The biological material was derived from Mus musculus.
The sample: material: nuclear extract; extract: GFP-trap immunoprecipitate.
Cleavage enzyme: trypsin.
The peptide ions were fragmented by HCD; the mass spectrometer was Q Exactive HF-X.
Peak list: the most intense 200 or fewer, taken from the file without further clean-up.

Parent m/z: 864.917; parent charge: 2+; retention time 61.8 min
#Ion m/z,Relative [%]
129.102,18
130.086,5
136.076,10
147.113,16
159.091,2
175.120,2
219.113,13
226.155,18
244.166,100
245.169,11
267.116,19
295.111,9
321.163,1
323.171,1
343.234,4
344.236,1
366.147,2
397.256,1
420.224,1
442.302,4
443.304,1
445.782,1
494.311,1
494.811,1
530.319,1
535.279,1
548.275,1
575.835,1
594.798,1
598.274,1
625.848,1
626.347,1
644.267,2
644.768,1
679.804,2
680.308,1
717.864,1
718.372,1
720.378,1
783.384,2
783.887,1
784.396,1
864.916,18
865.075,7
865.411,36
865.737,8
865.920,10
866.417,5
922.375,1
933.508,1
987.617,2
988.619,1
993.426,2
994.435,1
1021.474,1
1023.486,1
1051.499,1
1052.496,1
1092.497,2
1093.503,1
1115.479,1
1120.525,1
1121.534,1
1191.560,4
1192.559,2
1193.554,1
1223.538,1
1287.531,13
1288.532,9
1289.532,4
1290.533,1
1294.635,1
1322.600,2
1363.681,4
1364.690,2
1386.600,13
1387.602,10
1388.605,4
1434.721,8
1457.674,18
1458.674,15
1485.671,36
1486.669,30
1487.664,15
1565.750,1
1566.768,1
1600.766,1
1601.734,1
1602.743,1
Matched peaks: nothing assigned
Interpretation: unassigned
Measured neutral mass: 1727.819 Da